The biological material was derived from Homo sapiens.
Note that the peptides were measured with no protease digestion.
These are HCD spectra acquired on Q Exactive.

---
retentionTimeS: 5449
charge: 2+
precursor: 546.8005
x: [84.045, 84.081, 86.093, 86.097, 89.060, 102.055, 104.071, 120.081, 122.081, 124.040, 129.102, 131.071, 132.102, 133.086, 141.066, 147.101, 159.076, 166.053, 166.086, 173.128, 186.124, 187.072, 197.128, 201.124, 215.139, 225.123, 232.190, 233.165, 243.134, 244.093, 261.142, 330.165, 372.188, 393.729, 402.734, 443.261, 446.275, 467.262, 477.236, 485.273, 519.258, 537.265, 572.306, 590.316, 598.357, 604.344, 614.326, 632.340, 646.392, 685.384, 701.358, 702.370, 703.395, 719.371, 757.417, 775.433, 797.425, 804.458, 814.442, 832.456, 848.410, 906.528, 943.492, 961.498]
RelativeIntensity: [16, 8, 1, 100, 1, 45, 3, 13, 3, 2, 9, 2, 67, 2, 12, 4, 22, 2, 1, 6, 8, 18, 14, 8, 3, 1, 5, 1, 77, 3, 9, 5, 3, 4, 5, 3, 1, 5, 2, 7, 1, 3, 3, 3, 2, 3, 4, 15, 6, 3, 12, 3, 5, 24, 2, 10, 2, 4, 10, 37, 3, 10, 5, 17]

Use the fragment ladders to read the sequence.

Converting the precursor at m/z 546.8005 (2+) to neutral mass gives 1091.586 Da.

Take water plus a proton (19.018) as the start and read the y series from the C-terminus:
y1 132.102: +113.084 = L/I
y2 261.142: +129.040 = E
y? 906.528: +645.386 = residues not identified by this step
Last y ion to MH+: 186.07 = a gap that fits W, or A + D, or E + G (order open)

Start at 1.007 (a proton) and follow the b series from the N-terminus:
b? 187.072: +186.065 = a gap that fits W, or A + D, or E + G (order open)
b? 244.093: +57.021 = G
b? 372.188: +128.095 = K
b? 485.273: +113.085 = L/I
b? 632.340: +147.067 = F
b? 719.371: +87.031 = S
b? 832.456: +113.085 = L/I
b? 961.498: +129.042 = E
The whole peptide (MH+ - H2O) lies 113.09 above the last b ion, matching L/I

So far the sequence reads <186.065>GKLFSLEL, with masses in place of the unread parts. I and L are not distinguished.

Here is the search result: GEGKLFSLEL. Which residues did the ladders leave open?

GE weighs 186.064, for the gap of 186.065.
Whole peptide: calculated 1091.586 Da, measured 1091.586.

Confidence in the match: firm, 99%
Annotated peaks:
mz,ion
132.10,y1
261.14,y2
906.53,y8
187.07,b2
244.09,b3
372.19,b4
485.27,b5
632.34,b6
719.37,b7
832.46,b8
961.50,b9
243.13,y2-H2O
590.32,y5-H2O
467.26,b5-H2O
614.33,b6-H2O
701.36,b7-H2O
814.44,b8-H2O
943.49,b9-H2O
159.08,a2
604.34,a6
804.46,a8
173.13,internal-SL-CO
186.12,internal-GK
201.12,internal-SL
330.17,internal-SLE
446.28,internal-GKLF
477.24,internal-FSLE
84.05,imm(E-H2O)
84.08,imm(K-NH3)
86.10,imm(L/I)
102.06,imm(E)
120.08,imm(F)